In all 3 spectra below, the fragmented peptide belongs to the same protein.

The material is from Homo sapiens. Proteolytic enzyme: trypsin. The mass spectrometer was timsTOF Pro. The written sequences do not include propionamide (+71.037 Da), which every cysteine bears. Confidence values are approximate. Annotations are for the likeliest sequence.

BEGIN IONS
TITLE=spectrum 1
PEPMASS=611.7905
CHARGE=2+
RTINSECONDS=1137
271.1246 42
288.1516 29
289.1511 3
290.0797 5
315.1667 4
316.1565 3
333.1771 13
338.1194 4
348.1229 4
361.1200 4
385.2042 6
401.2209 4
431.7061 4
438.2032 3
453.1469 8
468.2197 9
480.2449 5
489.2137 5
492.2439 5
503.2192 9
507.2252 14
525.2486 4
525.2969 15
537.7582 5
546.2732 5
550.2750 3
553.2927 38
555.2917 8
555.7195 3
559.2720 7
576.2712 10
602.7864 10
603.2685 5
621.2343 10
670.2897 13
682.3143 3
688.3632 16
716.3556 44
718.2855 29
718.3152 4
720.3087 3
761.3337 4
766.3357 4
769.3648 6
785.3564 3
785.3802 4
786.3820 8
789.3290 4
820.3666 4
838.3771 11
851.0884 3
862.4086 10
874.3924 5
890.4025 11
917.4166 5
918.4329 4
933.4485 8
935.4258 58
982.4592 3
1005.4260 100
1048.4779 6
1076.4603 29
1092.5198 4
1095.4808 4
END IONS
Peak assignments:
333.1771  y3
507.2252  y4
670.2897  y5
838.3771  y7
935.4258  y8
468.2197  y8 2+
546.2732  y9 2+
288.1516  b2
385.2042  b3
553.2927  b5
716.3556  b6
890.4025  b7
1005.4260  b8
503.2192  b8 2+
1076.4603  b9
315.1667  y3-H2O
489.2137  y4-H2O
820.3666  y7-H2O
917.4166  y8-H2O
537.7582  y9-NH3 2+
271.1246  b2-NH3
525.2969  a5
688.3632  a6
862.4086  a7
1048.4779  a9
602.7864  p-H2O 2+
290.0797  int(CD)
338.1194  int(YC)
361.1200  int(CDA)
453.1469  int(YCD)
621.2343  int(PAYCD)
718.2855  int(PPAYCD)
Best match: MRPPAYCDAK
Estimated probability: 99%

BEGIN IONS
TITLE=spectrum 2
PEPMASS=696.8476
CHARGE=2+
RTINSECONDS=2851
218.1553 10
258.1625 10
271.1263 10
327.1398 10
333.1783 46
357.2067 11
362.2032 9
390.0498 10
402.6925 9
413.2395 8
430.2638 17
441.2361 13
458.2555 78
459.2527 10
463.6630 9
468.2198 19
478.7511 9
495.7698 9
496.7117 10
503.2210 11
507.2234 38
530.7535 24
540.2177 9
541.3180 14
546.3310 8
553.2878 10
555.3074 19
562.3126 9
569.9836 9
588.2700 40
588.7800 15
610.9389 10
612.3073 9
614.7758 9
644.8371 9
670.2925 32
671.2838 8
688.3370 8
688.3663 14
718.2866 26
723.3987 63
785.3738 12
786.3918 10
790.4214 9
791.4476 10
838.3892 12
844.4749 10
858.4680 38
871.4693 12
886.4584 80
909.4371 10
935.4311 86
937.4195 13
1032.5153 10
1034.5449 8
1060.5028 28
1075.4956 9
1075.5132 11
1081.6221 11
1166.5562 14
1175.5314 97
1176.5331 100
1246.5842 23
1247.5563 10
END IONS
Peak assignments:
333.1783  y3
507.2234  y4
670.2925  y5
838.3892  y7
935.4311  y8
468.2198  y8 2+
458.2555  b4
555.3074  b5
723.3987  b7
362.2032  b7 2+
886.4584  b8
1060.5028  b9
530.7535  b9 2+
1175.5314  b10
588.2700  b10 2+
1246.5842  b11
441.2361  b4-NH3
614.7758  b11-H2O 2+
430.2638  a4
858.4680  a8
1032.5153  a9
688.3370  p-NH3 2+
718.2866  int(PPAYCD)
1176.5331  b10 13C
Best match: GLMRPPAYCDAK
Estimated probability: 99%

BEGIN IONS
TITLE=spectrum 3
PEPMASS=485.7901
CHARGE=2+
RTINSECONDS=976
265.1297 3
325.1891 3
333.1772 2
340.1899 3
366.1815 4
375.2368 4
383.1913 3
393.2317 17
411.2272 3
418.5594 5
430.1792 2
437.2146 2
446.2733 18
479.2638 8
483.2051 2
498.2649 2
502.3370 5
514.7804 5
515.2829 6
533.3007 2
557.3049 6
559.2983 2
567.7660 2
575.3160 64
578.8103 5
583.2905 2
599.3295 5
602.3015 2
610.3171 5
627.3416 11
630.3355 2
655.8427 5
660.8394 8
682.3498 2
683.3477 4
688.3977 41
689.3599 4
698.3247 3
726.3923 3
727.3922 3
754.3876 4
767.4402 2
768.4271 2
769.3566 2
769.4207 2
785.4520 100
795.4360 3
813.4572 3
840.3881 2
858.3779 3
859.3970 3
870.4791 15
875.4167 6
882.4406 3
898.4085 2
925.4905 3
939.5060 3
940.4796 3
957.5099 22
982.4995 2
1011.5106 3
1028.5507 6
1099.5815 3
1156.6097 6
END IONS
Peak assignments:
375.2368  y3
446.2733  y4
575.3160  y5
688.3977  y6
785.4520  y7
393.2317  y7 2+
557.3049  y5-H2O
767.4402  y7-H2O
768.4271  y7-NH3
340.1899  int(PIE)
411.2272  int(PIEA)
Best match: GKPIEASIR
Estimated probability: 99%

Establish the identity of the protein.
Annexin A6 (ANXA6, P08133).

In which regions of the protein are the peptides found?
GLMRPPAYCDAK (88-99), MRPPAYCDAK (90-99), GKPIEASIR (223-231).

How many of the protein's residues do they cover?
3% (21 of 673 residues).